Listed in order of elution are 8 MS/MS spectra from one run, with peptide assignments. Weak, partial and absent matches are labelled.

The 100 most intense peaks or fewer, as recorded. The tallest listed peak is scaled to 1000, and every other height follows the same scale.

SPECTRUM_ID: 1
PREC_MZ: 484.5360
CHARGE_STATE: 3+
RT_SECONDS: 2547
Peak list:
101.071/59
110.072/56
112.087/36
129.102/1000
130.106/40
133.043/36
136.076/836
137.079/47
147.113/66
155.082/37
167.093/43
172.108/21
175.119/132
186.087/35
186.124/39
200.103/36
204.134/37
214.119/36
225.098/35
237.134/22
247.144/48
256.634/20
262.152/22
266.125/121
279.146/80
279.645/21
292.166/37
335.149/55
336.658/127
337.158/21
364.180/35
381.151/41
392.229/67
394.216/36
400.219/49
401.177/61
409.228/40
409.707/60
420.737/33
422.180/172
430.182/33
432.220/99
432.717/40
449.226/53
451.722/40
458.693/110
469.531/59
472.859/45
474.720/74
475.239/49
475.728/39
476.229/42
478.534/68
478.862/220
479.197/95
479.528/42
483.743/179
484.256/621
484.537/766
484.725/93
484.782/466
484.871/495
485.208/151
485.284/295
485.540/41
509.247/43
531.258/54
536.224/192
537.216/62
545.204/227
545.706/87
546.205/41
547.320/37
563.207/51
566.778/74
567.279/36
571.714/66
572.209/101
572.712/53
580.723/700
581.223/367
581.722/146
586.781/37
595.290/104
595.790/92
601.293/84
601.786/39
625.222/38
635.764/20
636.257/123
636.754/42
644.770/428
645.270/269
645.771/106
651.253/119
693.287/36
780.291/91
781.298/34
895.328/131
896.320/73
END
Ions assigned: 110.072 -> immonium H; 112.087 -> immonium R-NH3; 133.043 -> immonium C(cam); 136.076 -> immonium Y; 137.079 -> immonium Y isotope; 175.119 -> y1; 266.125 -> internal AH[Carbamidomethyl]; 279.146 -> b4++; 279.645 -> b4++ isotope; 292.166 -> b2; 335.149 -> y2; 336.658 -> b5++; 337.158 -> b5++ isotope; 381.151 -> internal AH[Carbamidomethyl]D; 394.216 -> internal KAH[Carbamidomethyl]; 401.177 -> b6++; 422.180 -> y3; 430.182 -> y10+++; 458.693 -> b7++; 478.534 -> prec-H2O+++; 478.862 -> prec-NH3+++; 479.197 -> prec-NH3+++ isotope; 479.528 -> prec-NH3+++ 2nd isotope; 484.537 -> prec+++; 484.871 -> prec+++ isotope; 485.208 -> prec+++ 2nd isotope; 485.540 -> prec+++ 3rd isotope; 509.247 -> internal KAH[Carbamidomethyl]D; 536.224 -> y4; 545.204 -> y8++; 545.706 -> y8++ isotope; 546.205 -> y8++ 2nd isotope; 571.714 -> y9-H2O++; 572.209 -> y9-NH3++; 572.712 -> y9-NH3++ isotope; 580.723 -> y9++; 581.223 -> y9++ isotope; 581.722 -> y9++ 2nd isotope; 635.764 -> y10-H2O++; 636.257 -> y10-NH3++; 636.754 -> y10-NH3++ isotope; 644.770 -> y10++; 645.270 -> y10++ isotope; 645.771 -> y10++ 2nd isotope; 651.253 -> y5; 780.291 -> y6; 781.298 -> y6 isotope; 895.328 -> y7
Best candidate: YKAH[Carbamidomethyl]DEDNSC[Carbamidomethyl]R (probable)

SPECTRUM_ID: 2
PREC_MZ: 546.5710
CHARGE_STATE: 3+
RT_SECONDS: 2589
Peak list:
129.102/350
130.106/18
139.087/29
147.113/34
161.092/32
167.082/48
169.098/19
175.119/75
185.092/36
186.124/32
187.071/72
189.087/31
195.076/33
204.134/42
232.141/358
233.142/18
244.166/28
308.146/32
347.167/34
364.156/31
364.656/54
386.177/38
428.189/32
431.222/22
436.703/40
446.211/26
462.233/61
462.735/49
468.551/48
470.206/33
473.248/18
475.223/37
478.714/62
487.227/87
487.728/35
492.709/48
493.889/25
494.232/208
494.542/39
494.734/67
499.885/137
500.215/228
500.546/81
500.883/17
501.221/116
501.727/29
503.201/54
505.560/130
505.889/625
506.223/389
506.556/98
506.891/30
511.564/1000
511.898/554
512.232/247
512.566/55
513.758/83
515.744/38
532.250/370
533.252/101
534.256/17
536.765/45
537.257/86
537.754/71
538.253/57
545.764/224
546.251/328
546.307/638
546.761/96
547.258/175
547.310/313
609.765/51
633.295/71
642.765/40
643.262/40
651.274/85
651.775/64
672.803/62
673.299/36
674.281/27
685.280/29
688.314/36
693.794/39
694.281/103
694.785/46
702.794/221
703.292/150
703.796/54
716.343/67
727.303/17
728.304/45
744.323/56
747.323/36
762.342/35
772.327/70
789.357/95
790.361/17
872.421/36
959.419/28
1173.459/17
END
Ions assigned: nothing assigned
Best candidate: no reliable match

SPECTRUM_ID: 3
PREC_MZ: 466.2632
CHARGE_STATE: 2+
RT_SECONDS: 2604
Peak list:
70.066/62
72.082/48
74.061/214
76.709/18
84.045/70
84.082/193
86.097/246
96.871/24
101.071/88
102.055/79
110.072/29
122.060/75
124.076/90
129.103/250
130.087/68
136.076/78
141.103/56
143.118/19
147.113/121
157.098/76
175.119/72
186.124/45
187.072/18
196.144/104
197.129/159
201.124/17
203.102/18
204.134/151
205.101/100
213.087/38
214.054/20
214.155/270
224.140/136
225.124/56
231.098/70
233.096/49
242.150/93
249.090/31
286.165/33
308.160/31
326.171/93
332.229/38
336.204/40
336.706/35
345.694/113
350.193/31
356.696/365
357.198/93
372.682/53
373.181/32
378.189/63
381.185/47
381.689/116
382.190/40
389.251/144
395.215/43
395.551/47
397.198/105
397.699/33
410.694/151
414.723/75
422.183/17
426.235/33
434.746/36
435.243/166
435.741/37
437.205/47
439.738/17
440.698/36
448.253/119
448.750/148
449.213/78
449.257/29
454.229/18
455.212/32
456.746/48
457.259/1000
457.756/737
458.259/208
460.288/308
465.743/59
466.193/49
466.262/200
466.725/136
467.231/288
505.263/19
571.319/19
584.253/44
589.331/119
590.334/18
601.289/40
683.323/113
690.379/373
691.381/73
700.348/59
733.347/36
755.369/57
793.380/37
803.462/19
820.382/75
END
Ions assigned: 74.061 -> immonium T; 84.045 -> immonium E-H2O; 84.082 -> immonium K-NH3; 86.097 -> immonium L/I; 101.071 -> a1; 102.055 -> immonium E; 129.103 -> y1-H2O; 130.087 -> y1-NH3; 147.113 -> y1; 203.102 -> internal TE-CO; 213.087 -> internal TE-H2O; 214.155 -> a2; 224.140 -> b2-H2O; 225.124 -> b2-NH3; 231.098 -> internal TE; 242.150 -> b2; 286.165 -> y5-H2O++; 326.171 -> b3-NH3; 332.229 -> y2; 345.694 -> y6++; 389.251 -> y3; 454.229 -> b4-H2O; 455.212 -> b4-NH3; 457.259 -> prec-H2O++; 457.756 -> prec-H2O++ isotope; 458.259 -> prec-H2O++ 2nd isotope; 460.288 -> y4; 466.262 -> prec++; 571.319 -> y5-H2O; 589.331 -> y5; 590.334 -> y5 isotope; 690.379 -> y6; 691.381 -> y6 isotope; 803.462 -> y7
Best candidate: QLTEAGK[Carbamidomethyl]K (favoured)

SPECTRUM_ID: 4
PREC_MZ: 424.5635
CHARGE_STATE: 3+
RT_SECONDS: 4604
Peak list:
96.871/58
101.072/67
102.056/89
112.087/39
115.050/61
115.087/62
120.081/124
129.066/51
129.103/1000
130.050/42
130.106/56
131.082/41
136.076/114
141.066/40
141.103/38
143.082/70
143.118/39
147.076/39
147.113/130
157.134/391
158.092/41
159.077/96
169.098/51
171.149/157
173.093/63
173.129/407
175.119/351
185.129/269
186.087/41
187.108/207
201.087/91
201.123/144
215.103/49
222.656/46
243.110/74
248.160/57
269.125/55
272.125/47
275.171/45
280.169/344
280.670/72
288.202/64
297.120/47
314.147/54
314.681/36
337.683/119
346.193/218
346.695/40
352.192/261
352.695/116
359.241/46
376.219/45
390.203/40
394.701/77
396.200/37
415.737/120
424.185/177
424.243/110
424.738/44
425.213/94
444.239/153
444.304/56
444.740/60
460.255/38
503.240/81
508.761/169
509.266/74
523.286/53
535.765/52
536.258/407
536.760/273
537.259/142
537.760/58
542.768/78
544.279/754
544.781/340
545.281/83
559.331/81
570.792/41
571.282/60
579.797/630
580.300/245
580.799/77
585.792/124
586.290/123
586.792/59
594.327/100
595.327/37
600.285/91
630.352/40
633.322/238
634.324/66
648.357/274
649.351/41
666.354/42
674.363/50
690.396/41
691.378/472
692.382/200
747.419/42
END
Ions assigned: 102.056 -> immonium E; 112.087 -> immonium R-NH3; 157.134 -> a2; 158.092 -> y1-NH3; 175.119 -> y1; 185.129 -> b2; 222.656 -> y3++; 272.125 -> internal AAE; 280.169 -> y4++; 280.670 -> y4++ isotope; 288.202 -> y2; 337.683 -> y5++; 394.701 -> y6++; 444.239 -> y7++; 444.304 -> y3; 444.740 -> y7++ isotope; 508.761 -> y8++; 509.266 -> y8++ isotope; 535.765 -> y9-NH3++; 544.279 -> y9++; 544.781 -> y9++ isotope; 545.281 -> y9++ 2nd isotope; 559.331 -> y4; 570.792 -> y10-H2O++; 571.282 -> y10-NH3++; 579.797 -> y10++; 580.300 -> y10++ isotope; 580.799 -> y10++ 2nd isotope; 674.363 -> y5
Best candidate: LAAEVNN[Deamidated]DRIR (secure)

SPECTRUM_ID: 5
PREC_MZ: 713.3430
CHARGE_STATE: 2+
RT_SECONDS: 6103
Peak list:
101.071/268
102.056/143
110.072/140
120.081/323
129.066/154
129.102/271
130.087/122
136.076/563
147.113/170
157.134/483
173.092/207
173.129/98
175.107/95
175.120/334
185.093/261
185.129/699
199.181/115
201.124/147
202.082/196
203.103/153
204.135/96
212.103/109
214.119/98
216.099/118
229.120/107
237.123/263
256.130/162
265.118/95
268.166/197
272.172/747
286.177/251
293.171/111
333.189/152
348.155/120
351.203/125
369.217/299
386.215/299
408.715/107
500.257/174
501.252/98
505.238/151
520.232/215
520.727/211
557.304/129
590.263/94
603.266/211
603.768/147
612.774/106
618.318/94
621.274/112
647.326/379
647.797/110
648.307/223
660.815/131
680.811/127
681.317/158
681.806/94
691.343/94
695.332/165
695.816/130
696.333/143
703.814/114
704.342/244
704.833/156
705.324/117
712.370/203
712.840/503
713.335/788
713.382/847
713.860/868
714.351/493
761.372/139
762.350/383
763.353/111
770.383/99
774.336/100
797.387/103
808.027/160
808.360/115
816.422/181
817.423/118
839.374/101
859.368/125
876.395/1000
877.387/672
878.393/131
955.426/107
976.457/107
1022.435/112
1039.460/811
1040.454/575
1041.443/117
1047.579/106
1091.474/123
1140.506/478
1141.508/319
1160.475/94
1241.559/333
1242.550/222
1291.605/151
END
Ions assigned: 120.081 -> immonium F; 136.076 -> immonium Y; 157.134 -> a2; 173.092 -> internal AT; 175.107 -> internal TT-CO; 175.120 -> y1; 185.093 -> internal TT-H2O; 185.129 -> b2; 203.103 -> internal TT; 212.103 -> internal NP; 237.123 -> internal TY-CO; 265.118 -> internal TY; 268.166 -> b3-H2O; 272.172 -> y2; 286.177 -> b3; 369.217 -> b4-H2O; 386.215 -> y3; 500.257 -> y4; 520.232 -> y8++; 612.774 -> y10-NH3++; 621.274 -> y10++; 647.326 -> y5; 647.797 -> y11-H2O++; 704.342 -> prec-H2O++; 704.833 -> prec-NH3++; 762.350 -> y6; 763.353 -> y6 isotope; 859.368 -> y7-NH3; 876.395 -> y7; 1022.435 -> y8-NH3; 1039.460 -> y8; 1140.506 -> y9; 1141.508 -> y9 isotope; 1241.559 -> y10
Best candidate: LATTYNN[Deamidated]FNNPR (probable) / LATTYN[Deamidated]NFNNPR (outside chance)

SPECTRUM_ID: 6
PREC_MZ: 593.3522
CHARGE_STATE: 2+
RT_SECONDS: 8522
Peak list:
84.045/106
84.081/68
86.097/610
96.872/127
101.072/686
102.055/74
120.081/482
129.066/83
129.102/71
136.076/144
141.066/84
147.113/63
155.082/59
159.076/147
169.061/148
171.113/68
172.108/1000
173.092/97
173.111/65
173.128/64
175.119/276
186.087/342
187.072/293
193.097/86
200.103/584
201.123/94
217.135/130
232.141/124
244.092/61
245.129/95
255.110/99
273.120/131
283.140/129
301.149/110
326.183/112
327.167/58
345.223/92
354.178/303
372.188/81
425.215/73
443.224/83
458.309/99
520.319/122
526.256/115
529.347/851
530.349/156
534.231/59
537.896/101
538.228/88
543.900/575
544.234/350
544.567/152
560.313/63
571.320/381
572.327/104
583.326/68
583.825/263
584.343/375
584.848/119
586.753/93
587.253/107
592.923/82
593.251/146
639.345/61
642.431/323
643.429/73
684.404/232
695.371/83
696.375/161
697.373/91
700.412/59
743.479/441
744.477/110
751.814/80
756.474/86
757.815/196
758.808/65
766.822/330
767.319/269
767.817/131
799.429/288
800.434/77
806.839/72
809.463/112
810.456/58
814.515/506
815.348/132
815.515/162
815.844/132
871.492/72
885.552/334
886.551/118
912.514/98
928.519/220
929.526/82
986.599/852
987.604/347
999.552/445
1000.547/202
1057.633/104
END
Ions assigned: 86.097 -> immonium L/I; 101.072 -> a1; 129.066 -> b1; 155.082 -> internal AT-H2O; 171.113 -> internal LG; 172.108 -> a2; 173.092 -> internal AT; 173.111 -> a2 isotope; 175.119 -> y1; 200.103 -> b2; 232.141 -> y2; 283.140 -> b3-H2O; 301.149 -> b3; 345.223 -> y3; 354.178 -> b4-H2O; 372.188 -> b4; 425.215 -> b5-H2O; 443.224 -> b5; 458.309 -> y4; 520.319 -> y11-H2O++; 529.347 -> y5; 530.349 -> y5 isotope; 584.343 -> prec-H2O++; 584.848 -> prec-H2O++ isotope; 639.345 -> b7-H2O; 642.431 -> y6; 643.429 -> y6 isotope; 743.479 -> y7; 744.477 -> y7 isotope; 814.515 -> y8; 815.515 -> y8 isotope; 885.552 -> y9; 886.551 -> y9 isotope; 986.599 -> y10; 987.604 -> y10 isotope; 1057.633 -> y11
Best candidate: [Carbamidomethyl]-AATAATIALLGR (favoured)

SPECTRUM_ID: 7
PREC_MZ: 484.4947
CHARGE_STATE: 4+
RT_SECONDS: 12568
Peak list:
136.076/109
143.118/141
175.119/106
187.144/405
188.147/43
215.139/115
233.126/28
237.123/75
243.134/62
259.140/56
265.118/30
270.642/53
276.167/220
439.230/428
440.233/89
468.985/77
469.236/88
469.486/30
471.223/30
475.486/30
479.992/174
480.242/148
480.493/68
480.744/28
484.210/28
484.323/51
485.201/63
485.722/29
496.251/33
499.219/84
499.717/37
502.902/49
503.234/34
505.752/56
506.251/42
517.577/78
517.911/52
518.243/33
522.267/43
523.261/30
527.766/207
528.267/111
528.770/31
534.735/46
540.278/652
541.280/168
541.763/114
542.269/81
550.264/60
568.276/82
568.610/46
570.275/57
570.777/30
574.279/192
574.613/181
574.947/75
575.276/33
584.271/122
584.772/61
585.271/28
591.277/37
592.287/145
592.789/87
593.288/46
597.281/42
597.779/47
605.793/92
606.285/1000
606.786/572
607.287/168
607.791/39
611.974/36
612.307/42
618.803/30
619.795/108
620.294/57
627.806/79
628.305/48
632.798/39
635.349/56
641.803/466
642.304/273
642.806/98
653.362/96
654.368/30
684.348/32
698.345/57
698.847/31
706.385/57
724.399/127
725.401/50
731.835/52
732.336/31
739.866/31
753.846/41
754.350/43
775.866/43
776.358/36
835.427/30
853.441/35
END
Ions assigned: 136.076 -> immonium Y; 175.119 -> y1; 187.144 -> a2; 188.147 -> a2 isotope; 215.139 -> b2; 237.123 -> internal TY-CO; 259.140 -> y2-NH3; 265.118 -> internal TY; 270.642 -> y4++; 276.167 -> y2; 439.230 -> y3; 440.233 -> y3 isotope; 479.992 -> prec-H2O++++; 480.242 -> prec-NH3++++; 480.493 -> prec-NH3++++ isotope; 480.744 -> prec-NH3++++ 2nd isotope; 522.267 -> y4-H2O; 540.278 -> y4; 541.280 -> y4 isotope; 584.271 -> y9++; 584.772 -> y9++ isotope; 585.271 -> y9++ 2nd isotope; 619.795 -> y10++; 620.294 -> y10++ isotope; 635.349 -> y5-H2O; 653.362 -> y5; 654.368 -> y5 isotope; 706.385 -> y6-H2O; 724.399 -> y6; 725.401 -> y6 isotope; 775.866 -> y13++
Best candidate: TLGLPTNAYIEALTYTR with a calcium ion in place of two protons (+37.947 Da); the site is not settled (probable)

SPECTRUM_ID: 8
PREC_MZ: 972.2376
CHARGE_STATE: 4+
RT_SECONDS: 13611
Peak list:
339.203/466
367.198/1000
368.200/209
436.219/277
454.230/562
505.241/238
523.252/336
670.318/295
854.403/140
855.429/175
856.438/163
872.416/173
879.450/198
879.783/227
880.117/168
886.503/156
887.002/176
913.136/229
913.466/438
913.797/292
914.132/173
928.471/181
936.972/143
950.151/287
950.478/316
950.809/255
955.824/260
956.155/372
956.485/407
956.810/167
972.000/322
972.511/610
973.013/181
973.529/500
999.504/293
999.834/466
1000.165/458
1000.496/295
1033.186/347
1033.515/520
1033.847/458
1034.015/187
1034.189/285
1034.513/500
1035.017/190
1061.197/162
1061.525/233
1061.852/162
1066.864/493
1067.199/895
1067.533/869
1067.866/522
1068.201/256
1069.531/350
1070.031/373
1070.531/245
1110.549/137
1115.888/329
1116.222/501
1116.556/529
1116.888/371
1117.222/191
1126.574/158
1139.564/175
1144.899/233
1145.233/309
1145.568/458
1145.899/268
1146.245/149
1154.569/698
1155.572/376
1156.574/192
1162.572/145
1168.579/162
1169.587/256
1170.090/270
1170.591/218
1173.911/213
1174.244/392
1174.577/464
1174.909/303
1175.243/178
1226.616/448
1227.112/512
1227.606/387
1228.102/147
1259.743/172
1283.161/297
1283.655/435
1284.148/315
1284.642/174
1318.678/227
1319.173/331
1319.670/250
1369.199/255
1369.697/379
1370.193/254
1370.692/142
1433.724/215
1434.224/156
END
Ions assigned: 339.203 -> a4; 367.198 -> b4; 368.200 -> b4 isotope; 436.219 -> b5-H2O; 454.230 -> b5; 523.252 -> b6-H2O; 670.318 -> b7-H2O; 855.429 -> y15++; 872.416 -> b9-H2O; 879.450 -> y24+++; 879.783 -> y24+++ isotope; 880.117 -> y24+++ 2nd isotope; 913.136 -> y25+++; 913.466 -> y25+++ isotope; 913.797 -> y25+++ 2nd isotope; 914.132 -> y25+++ 3rd isotope; 928.471 -> y16-NH3++; 936.972 -> y16++; 955.824 -> y26+++; 956.155 -> y26+++ isotope; 956.485 -> y26+++ 2nd isotope; 999.504 -> y27+++; 999.834 -> y27+++ isotope; 1000.165 -> y27+++ 2nd isotope; 1000.496 -> y27+++ 3rd isotope; 1033.186 -> y28+++; 1033.515 -> y28+++ isotope; 1033.847 -> y28+++ 2nd isotope; 1034.189 -> y28+++ 3rd isotope; 1066.864 -> y29+++; 1067.199 -> y29+++ isotope; 1067.533 -> y29+++ 2nd isotope; 1067.866 -> y29+++ 3rd isotope; 1069.531 -> y19++; 1070.031 -> y19++ isotope; 1070.531 -> y19++ 2nd isotope; 1115.888 -> y30+++; 1116.222 -> y30+++ isotope; 1116.556 -> y30+++ 2nd isotope; 1116.888 -> y30+++ 3rd isotope; 1144.899 -> y31+++; 1145.233 -> y31+++ isotope; 1145.568 -> y31+++ 2nd isotope; 1145.899 -> y31+++ 3rd isotope; 1169.587 -> y21++; 1170.090 -> y21++ isotope; 1170.591 -> y21++ 2nd isotope; 1173.911 -> y32+++; 1174.244 -> y32+++ isotope; 1174.577 -> y32+++ 2nd isotope; 1174.909 -> y32+++ 3rd isotope; 1226.616 -> y22++; 1227.112 -> y22++ isotope; 1227.606 -> y22++ 2nd isotope; 1228.102 -> y22++ 3rd isotope; 1283.161 -> y23++; 1283.655 -> y23++ isotope; 1284.148 -> y23++ 2nd isotope; 1284.642 -> y23++ 3rd isotope; 1318.678 -> y24++; 1319.173 -> y24++ isotope; 1319.670 -> y24++ 2nd isotope; 1369.199 -> y25++; 1369.697 -> y25++ isotope; 1370.193 -> y25++ 2nd isotope; 1370.692 -> y25++ 3rd isotope
Best candidate: VN[Ammonia-loss]GLSSFTTMQTALNSLAGHYASYANRPLPEALHDR (outside chance)

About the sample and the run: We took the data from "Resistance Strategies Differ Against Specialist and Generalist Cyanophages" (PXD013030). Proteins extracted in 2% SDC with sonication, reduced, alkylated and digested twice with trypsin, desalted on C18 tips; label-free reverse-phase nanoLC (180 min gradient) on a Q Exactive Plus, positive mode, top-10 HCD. Cleaved with trypsin. The spectra were recorded with HCD fragmentation.